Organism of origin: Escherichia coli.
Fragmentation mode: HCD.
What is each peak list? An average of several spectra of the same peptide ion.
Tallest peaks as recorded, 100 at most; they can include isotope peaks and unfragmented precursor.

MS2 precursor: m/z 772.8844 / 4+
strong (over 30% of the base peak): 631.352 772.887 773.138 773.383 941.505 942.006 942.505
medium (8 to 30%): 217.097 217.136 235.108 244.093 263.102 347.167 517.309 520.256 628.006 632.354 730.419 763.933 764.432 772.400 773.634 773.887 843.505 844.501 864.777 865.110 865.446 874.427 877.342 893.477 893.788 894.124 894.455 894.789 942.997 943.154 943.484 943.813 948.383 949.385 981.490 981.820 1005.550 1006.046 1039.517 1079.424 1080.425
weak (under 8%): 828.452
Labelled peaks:
- y4, 517.31
- y5, 631.35
- y6, 730.42
- y7, 843.51
- y13 2+, 763.93
- y14 2+, 828.45
- y16 2+, 941.51
- y16 3+, 628.01
- y17 2+, 1005.55
- y22 3+, 864.78
- y23 3+, 893.79
- b2, 263.10
- b7, 877.34
- b8, 948.38
- b9, 1079.42
- a2, 235.11
- precursor 4+, 772.89
- int. NE, 244.09
- y5 13C, 632.35
- y13 2+ 13C, 764.43
- precursor 4+ 13C, 773.14
- precursor 4+ 13C2, 773.38
- precursor 4+ 13C3, 773.63
- y7 13C, 844.50
- y22 3+ 13C, 865.11
- y22 3+ 13C2, 865.45
- y23 3+ 13C, 894.12
- y23 3+ 13C2, 894.46
- y23 3+ 13C3, 894.79
- y16 2+ 13C, 942.01
- y16 2+ 13C2, 942.51
- y16 2+ 13C3, 943.00
- b8 13C, 949.39
- y17 2+ 13C, 1006.05
- b9 13C, 1080.43
Assignment: FDFSHNEAMKPEEIRAVEDLVNTQIR
Conf.: almost certain
PTMs: none; Molecular formula: C134H210N38O44S; Calculated mass: 3087.5084 Da; Source protein: Alanine--tRNA ligase (alaS, P00957); Protein positions: 596-621; Residues the ladder does not order: F1-D2, H5-E7, P11-E12, I14-D19, T23-R26